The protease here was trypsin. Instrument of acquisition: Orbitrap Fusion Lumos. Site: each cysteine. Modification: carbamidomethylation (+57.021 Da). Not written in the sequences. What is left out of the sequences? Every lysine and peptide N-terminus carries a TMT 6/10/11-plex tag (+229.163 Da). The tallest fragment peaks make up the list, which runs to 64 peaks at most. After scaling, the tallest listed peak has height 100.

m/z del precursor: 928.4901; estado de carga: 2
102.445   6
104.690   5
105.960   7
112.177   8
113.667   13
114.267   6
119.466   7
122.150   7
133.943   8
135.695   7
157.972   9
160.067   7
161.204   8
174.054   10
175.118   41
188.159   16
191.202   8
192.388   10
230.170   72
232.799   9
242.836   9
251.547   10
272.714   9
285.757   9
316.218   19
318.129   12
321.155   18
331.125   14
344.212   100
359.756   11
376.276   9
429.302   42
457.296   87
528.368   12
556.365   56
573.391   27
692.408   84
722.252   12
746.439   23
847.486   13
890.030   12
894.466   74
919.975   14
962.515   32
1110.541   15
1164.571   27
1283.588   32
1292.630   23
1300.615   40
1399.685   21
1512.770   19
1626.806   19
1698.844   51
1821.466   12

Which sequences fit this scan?
NLVW(+3.99)TDSDQLLYR [high]

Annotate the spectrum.
175.118	y1
230.170	whole tag
316.218	a1
321.155	y2-NH3
331.125	int(SDQ)
344.212	b1
429.302	a2
457.296	b2
528.368	a3
556.365	b3
692.408	y5
746.439	b4
847.486	b5
894.466	y7
919.975	precursor-NH3²⁺
962.515	b6
1110.541	y9
1164.571	b8
1283.588	y10-NH3
1292.630	b9
1300.615	y10
1399.685	y11
1512.770	y12

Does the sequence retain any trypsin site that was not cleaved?
The peptide contains none.

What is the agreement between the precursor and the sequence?
Calculation gives m/z 928.4912, hence an error of -1.2 ppm.